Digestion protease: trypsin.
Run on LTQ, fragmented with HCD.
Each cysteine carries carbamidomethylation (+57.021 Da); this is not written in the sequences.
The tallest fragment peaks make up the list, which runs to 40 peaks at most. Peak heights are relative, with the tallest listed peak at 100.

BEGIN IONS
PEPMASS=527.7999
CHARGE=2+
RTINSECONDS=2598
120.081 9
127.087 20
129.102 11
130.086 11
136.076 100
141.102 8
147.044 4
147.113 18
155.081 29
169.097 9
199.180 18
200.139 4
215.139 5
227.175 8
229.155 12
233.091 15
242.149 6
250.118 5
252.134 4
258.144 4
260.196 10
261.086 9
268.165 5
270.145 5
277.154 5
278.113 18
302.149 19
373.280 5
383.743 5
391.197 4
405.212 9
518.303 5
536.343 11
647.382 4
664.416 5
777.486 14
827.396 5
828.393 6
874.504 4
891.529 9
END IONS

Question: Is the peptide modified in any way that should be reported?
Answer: No reportable modification.

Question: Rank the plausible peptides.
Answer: YNLQYLLK
Conf.: near certain, 99%
Other candidates: nothing close

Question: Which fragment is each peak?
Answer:
ion	m/z
y1-H2O	129.102
y1-NH3	130.086
Y immonium	136.076
y1	147.113
int. LL-CO	199.180
int. LL	227.175
int. LQ	242.149
a2	250.118
y2	260.196
b2-NH3	261.086
int. YL	277.154
b2	278.113
y3	373.280
b3	391.197
int. LQY	405.212
y4	536.343
y6	777.486
y7-NH3	874.504
y7	891.529

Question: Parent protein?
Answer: Very-long-chain aldehyde decarbonylase CER1 (CER1, F4HVY0), residues 368 to 375; the same sequence is also encoded elsewhere (other genes: 3).

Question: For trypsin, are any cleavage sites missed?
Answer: It has none.

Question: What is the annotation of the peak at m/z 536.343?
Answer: Ion: y4. m/z: 536.343. Corresponds to the last 4 residues (YLLK), charge 1+.